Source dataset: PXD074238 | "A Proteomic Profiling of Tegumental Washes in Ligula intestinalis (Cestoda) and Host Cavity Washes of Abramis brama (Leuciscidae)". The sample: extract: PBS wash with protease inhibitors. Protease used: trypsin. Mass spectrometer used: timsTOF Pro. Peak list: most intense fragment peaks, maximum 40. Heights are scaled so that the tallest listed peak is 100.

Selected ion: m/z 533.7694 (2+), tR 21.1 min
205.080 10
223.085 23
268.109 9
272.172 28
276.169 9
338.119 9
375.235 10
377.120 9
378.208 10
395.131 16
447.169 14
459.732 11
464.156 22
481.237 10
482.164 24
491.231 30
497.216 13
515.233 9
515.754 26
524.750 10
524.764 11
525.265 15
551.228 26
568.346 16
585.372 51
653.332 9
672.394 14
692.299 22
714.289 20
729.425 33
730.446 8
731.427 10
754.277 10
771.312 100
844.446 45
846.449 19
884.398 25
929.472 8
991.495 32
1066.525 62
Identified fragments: 276.169 y2 | 375.235 y3 | 585.372 y5 | 729.425 y7 | 844.446 y8 | 223.085 b2 | 395.131 b4 | 482.164 b5 | 692.299 b7 | 568.346 y5-NH3 | 377.120 b4-H2O | 464.156 b5-H2O | 524.764 precursor-H2O(2+) | 1066.525 precursor | 525.265 precursor-H2O(2+) M+1
Best candidate: (+27.99)-GHDGSPLVTR
Confidence: 0.90
Chemical formula: C44H71N15O16
Theoretical neutral mass: 1065.5203 Da
Bonds covered: 6 of 9
Stretches of unproven order: G1-H2, P6-L7, T9-R10